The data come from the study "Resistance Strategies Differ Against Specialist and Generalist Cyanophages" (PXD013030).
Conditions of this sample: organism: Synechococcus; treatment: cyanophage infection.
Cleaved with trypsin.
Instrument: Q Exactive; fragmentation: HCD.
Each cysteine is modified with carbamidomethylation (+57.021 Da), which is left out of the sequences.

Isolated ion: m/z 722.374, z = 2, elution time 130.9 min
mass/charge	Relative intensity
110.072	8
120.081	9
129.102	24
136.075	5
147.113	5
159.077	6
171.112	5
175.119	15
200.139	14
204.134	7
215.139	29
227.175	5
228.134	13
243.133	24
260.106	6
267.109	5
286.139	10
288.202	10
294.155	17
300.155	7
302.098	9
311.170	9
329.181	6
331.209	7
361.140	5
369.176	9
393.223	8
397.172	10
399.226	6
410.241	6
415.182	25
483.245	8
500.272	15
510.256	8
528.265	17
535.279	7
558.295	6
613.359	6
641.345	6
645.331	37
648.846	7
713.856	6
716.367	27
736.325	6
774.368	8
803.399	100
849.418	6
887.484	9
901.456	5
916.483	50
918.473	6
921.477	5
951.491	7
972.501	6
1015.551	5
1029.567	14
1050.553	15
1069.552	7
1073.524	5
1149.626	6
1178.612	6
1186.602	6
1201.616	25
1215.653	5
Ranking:
  LEGDLLSAGQEGVR (99%)
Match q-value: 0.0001; Observed mass: 1442.733 Da; Residues whose order the peaks leave open: L1-E2, G9-E11, G12-V13
What each peak is: 803.399 -> y(8), 916.483 -> y(9), 645.331 -> y(6), 215.139 -> a(2), 716.367 -> y(7), 1201.616 -> y(12), 415.182 -> b(4), 243.133 -> b(2), 528.265 -> b(5), 175.119 -> y(1), 500.272 -> a(5), 1029.567 -> y(10), 286.139 -> GDL internal, 397.172 -> b(4)-H2O, 302.098 -> EGD internal, 510.256 -> b(5)-H2O, 331.209 -> y(3), 300.155 -> b(3), 713.856 -> prec-NH3++, 613.359 -> a(6), 641.345 -> b(6), 159.077 -> SA internal, 329.181 -> LSAG internal, 399.226 -> GDLL internal, 227.175 -> LL internal
Probable co-eluting peptide: VCLDALESPAASGR (2+), giving 260.106 -> b(2), 558.295 -> y(6), 774.368 -> y(8), 1073.524 -> y(11), 1186.602 -> y(12)